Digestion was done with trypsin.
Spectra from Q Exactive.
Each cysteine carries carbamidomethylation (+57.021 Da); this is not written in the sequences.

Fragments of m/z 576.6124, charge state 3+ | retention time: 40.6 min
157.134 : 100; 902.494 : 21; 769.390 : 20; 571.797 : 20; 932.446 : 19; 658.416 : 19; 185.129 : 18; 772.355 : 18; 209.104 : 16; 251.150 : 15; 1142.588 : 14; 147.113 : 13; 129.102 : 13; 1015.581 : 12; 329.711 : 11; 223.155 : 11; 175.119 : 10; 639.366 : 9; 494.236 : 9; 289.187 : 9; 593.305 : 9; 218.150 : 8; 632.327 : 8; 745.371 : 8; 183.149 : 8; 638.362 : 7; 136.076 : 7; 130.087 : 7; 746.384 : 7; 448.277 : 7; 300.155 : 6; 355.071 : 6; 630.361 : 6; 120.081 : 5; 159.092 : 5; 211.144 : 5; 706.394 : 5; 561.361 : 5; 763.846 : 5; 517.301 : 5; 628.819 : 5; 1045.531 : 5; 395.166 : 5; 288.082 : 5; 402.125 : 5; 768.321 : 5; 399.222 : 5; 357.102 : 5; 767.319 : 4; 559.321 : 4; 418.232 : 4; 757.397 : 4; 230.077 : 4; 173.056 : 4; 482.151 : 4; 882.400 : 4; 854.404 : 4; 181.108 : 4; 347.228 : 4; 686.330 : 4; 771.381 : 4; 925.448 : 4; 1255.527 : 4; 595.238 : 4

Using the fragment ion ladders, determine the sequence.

Precursor (3+) at m/z 576.6124: neutral mass 1726.815 Da.

The y series goes from the C-terminus, and its starting value is water plus a proton (19.018):
y1 147.113: +128.095 = K
y2 218.150: +71.037 = A
y3 289.187: +71.037 = A
y4 418.232: +129.045 = E
y5 517.301: +99.069 = V
y6 632.327: +115.026 = D
y7 769.390: +137.063 = H
y8 932.446: +163.056 = Y
y9 1045.531: +113.085 = L/I
y10 1142.588: +97.057 = P
Gap between the last y ion and the whole peptide (MH+): 585.23 = residues not identified by this step

Reading, N- to C-terminus: <585.23>PLYHDVEAAK (unresolved stretches are given as masses). Each L may be isoleucine.

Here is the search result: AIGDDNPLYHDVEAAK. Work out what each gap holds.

Gap 585.23 -> AIGDDN (585.239)
The whole peptide comes to 1726.816 Da, against 1726.815 measured.

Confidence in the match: very high
Peak assignments:
y1-H2O: 129.102
y1-NH3: 130.087
immonium Y: 136.076
y1: 147.113
a2: 157.134
int. GD: 173.056
int. PL-CO: 183.149
b2: 185.129
int. PL: 211.144
y2: 218.150
int. DN: 230.077
int. GDD: 288.082
y3: 289.187
int. VEA: 300.155
int. GDDN: 402.125
y4: 418.232
y5: 517.301
y10(2+): 571.797
y11(2+): 628.819
y6: 632.327
y12(2+): 686.330
y14-NH3(2+): 763.846
y7: 769.390
y14(2+): 772.355
y8: 932.446
y9: 1045.531
y10: 1142.588